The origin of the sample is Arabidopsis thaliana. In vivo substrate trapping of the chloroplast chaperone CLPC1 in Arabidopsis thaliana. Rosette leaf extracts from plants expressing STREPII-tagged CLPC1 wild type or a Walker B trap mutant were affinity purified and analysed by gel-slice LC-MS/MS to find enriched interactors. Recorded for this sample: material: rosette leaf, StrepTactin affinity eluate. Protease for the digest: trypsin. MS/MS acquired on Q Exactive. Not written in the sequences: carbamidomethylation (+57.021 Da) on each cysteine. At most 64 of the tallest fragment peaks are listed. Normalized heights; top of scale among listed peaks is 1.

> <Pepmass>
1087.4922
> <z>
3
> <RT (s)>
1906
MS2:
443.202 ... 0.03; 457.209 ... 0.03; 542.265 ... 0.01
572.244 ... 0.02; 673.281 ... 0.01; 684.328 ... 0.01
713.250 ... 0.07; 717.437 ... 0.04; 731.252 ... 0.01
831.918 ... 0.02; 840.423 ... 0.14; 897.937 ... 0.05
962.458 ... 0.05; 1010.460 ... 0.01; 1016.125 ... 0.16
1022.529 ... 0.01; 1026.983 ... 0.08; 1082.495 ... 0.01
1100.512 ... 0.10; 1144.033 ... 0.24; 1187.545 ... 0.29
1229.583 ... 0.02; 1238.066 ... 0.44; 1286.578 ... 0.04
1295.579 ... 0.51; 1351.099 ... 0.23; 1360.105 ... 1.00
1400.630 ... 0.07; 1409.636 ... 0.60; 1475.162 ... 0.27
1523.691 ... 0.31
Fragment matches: 717.437 y6+; 684.328 y12++; 840.423 y15++; 897.937 y16++; 962.458 y17++; 1026.983 y18++; 1100.512 y19++; 1144.033 y20++; 1187.545 y21++; 1238.066 y22++; 1295.579 y23++; 1360.105 y24++; 1409.636 y25++; 1475.162 y26++; 1523.691 y27++; 1016.125 y27+++; 443.202 b4+; 542.265 b5+; 831.918 y15-NH3++; 1286.578 y23-H2O++; 1351.099 y24-H2O++; 1400.630 y25-H2O++; 457.209 int PMVE
Best match: (+42.01)-ATPMVEDTSSFEEDQLASMSTEDITRATR - firm, 99%
Chemical formula: C133H214N36O55S2; Calculated mass: 3259.4497 Da; Mass error: +1.6 ppm; Backbone bonds with an ion: 15 of 28; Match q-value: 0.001; Neutral mass: 3259.455 Da; Order not shown by the fragments: A1-T2, Q15-A17, S18-D23, I24-R29